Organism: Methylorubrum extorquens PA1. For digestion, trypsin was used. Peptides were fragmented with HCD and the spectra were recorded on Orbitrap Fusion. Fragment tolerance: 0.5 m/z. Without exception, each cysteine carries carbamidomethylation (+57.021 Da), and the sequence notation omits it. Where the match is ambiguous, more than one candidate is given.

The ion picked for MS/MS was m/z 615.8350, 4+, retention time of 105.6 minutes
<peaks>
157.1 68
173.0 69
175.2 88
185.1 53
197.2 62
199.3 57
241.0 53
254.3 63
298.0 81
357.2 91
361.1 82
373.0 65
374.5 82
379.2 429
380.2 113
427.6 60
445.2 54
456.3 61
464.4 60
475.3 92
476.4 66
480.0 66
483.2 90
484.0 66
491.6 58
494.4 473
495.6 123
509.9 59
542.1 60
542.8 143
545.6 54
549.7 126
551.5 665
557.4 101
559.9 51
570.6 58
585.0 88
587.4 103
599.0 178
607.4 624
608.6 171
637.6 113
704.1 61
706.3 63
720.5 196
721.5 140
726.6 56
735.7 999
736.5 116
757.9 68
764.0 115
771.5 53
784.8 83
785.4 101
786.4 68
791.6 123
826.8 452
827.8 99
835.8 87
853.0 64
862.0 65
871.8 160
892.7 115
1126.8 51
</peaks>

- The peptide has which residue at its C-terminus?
  Arginine, R.

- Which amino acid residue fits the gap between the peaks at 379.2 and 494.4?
  It works out to 115.2, which fits aspartate (D) (residue mass 115.0).

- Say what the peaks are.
  735.7 is b(14)++, 607.4 is y(5)+, 494.4 is y(4)+, 826.8 is b(16)-H2O++, 379.2 is y(3)+, 720.5 is y(6)+, 599.0 is b(11)++, 608.6 is y(5)+ iso1, 549.7 is b(10)++, 791.6 is y(7)+, 495.6 is y(4)+ iso1, 892.7 is y(8)+, 380.2 is y(3)+ iso1, 557.4 is b(16)+++, 357.2 is b(3)+, 175.2 is y(1)+, 835.8 is b(16)++, 361.1 is y(6)++, 157.1 is y(1)-H2O+, 726.6 is b(14)-H2O++

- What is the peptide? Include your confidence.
  KIDGMKPIDVVTGDVTALLDGFR (99%)

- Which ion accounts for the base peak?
  At m/z 735.7 the ion is b(14)++, which denotes the first 14 residues (KIDGMKPIDVVTGD), charge 2+.

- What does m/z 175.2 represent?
  The m/z 175.2 peak is y(1)+, meaning the last residue (R), charge 1+.